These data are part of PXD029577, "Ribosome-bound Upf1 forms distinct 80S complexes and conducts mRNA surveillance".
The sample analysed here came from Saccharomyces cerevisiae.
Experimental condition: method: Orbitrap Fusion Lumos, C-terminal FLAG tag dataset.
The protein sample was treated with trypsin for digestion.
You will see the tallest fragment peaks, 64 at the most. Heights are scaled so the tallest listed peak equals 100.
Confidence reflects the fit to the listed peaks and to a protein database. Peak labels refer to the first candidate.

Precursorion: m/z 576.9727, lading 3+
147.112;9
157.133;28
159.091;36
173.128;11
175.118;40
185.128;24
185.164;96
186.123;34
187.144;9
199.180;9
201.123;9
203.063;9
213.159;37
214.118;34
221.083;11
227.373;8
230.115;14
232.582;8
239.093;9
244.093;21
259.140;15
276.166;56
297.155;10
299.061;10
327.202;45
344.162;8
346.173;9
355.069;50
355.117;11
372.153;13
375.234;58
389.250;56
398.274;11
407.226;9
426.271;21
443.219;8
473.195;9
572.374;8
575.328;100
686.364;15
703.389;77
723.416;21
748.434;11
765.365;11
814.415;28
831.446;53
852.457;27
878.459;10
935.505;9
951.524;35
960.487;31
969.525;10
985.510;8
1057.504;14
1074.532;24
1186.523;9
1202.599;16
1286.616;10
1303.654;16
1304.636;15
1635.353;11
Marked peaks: 159.091 imm. W; 173.128 internal VT-CO; 175.118 y1; 185.164 a2; 186.123 y3-H2O²⁺; 201.123 internal VT; 213.159 b2; 214.118 internal VN; 230.115 internal TQ; 244.093 internal NE; 259.140 y2-NH3; 276.166 y2; 327.202 b3; 372.153 internal QNE; 389.250 y3; 398.274 a4; 407.226 y6-H2O²⁺; 426.271 b4; 473.195 internal TQNE; 575.328 y4; 686.364 y5-NH3; 703.389 y5; 814.415 y6-NH3; 831.446 y6; 960.487 y7; 1057.504 y8-NH3; 1074.532 y8; 1202.599 y9; 1286.616 y10-NH3
Interpretation: LVNVTQNEQQWITR 99%
Modifications: none | Elemental formula: C75H121N23O24 | Calculated mass: 1727.8955 Da | Precursor error: +0.5 ppm | Intensity explained: 66% | From protein: Signal recognition particle subunit SRP68 (SRP68, P38687) | Residues: 124-137 | Protein's organism: Saccharomyces cerevisiae | Order taken from the database: L1-V2